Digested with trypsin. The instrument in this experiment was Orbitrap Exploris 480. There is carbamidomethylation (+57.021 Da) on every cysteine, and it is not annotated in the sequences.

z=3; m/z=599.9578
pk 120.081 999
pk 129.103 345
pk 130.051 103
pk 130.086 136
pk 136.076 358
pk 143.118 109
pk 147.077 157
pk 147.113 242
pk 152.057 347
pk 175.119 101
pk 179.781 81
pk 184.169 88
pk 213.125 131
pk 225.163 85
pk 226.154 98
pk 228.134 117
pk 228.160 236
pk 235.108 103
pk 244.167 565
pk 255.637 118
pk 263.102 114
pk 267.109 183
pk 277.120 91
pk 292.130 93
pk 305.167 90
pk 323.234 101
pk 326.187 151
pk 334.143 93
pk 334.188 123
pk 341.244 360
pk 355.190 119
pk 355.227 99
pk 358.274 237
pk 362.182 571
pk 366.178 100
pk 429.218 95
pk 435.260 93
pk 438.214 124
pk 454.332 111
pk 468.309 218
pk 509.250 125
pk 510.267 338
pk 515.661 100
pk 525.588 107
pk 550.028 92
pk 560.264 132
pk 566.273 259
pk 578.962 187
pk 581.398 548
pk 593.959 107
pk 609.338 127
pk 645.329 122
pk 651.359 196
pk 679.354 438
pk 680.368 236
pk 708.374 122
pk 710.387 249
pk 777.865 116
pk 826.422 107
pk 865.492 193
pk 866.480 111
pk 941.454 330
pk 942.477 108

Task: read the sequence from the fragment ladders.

Precursor: m/z 599.9578; charge: 3+; neutral mass: 1796.852 Da.

Starting from water plus a proton (19.018), the y series reads from the C-terminus:
y1 147.113: +128.095 = K
y2 244.167: +97.054 = P
y4 510.267: +266.100 = maybe E + H; order not shown
y5 609.338: +99.071 = V
y6 710.387: +101.049 = T
MH+ - last y ion: 1087.47 = a gap (residues unknown)

Beginning at a proton (1.007), read the b ions from the N-terminus:
b? 362.182: +361.175 = a gap (residues unknown)
b? 509.250: +147.068 = F
b? 566.273: +57.023 = G
b? 679.354: +113.081 = L/I
b? 826.422: +147.068 = F
b? 941.454: +115.032 = D

Between the cleavages of b 941.454 and y 710.387, by the precursor mass: 147.03 = M(+15.99)

Result: <361.175>FGLFDM[+15.9949]TV<266.100>PK, incomplete where a mass is shown. Each L may be isoleucine.

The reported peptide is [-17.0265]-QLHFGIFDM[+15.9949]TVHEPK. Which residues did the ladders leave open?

[-17.0265]-QLH accounts for the 361.175 gap (calc. 361.175).
HE accounts for the 266.100 gap (calc. 266.102).
Its calculated mass is 1796.856 Da, and the precursor gives 1796.852.

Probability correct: 0.99
Assigned peaks: [(120.081, "immonium F"), (362.182, "b3"), (244.167, "y2"), (679.354, "b6"), (129.103, "y1-H2O"), (510.267, "y4"), (941.454, "b8"), (566.273, "b5"), (710.387, "y6"), (147.113, "y1"), (651.359, "a6"), (267.109, "HE internal"), (130.086, "y1-NH3"), (560.264, "y9 2+"), (609.338, "y5"), (509.250, "b4"), (334.188, "a3"), (255.637, "y4 2+"), (777.865, "b13 2+"), (263.102, "FD internal"), (826.422, "b7"), (593.959, "precursor-H2O 3+"), (235.108, "FD-CO internal"), (366.178, "VHE internal"), (226.154, "y2-H2O"), (429.218, "y7 2+"), (305.167, "y5 2+")]